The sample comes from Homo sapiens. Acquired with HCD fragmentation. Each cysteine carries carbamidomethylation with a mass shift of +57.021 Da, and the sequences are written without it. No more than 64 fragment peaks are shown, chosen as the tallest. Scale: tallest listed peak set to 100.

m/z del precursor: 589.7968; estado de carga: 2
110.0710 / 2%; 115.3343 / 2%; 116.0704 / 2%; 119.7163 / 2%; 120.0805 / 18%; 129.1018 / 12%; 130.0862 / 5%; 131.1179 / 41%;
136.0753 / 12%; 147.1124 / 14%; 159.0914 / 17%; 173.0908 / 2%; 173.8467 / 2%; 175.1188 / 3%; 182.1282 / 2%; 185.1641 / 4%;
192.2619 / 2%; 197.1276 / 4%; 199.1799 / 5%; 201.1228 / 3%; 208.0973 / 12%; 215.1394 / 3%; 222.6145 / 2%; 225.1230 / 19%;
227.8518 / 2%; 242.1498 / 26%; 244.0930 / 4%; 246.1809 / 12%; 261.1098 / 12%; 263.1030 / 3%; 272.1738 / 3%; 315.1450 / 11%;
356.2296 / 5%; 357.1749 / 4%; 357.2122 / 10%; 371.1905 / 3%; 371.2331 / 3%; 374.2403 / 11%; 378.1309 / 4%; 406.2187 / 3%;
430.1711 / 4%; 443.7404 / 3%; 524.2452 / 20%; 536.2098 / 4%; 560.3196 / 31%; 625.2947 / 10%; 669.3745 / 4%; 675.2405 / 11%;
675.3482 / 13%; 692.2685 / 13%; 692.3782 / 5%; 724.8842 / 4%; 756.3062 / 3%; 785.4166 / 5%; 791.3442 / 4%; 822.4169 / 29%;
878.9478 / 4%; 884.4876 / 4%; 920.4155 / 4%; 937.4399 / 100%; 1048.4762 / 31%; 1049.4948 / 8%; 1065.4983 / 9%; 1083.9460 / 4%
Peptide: LQDFDWQVK, 99%
Modifications: none
Molecular formula: C55H79N13O16
Monoisotopic mass: 1177.5768 Da
Explained intensity: 66%
Cleavages seen: 8 of 8
Species: Homo sapiens
Residues whose order the peaks leave open: none
Identified fragments: 937.4399 y7; 1048.4762 y8-NH3; 560.3196 y4; 822.4169 y6; 242.1498 b2; 524.2452 y8-H2O++; 225.1230 b2-NH3; 120.0805 F immonium; 159.0914 W immonium; 147.1124 y1; 675.3482 y5; 246.1809 y2; 129.1018 y1-H2O; 374.2403 y3; 315.1450 internal-WQ; 357.2122 y3-NH3; 1065.4983 y8; 130.0862 y1-NH3; 356.2296 y3-H2O; 357.1749 b3; 244.0930 internal-QD; 378.1309 internal-DFD; 920.4155 y7-NH3; 430.1711 internal-DWQ; 263.1030 internal-DF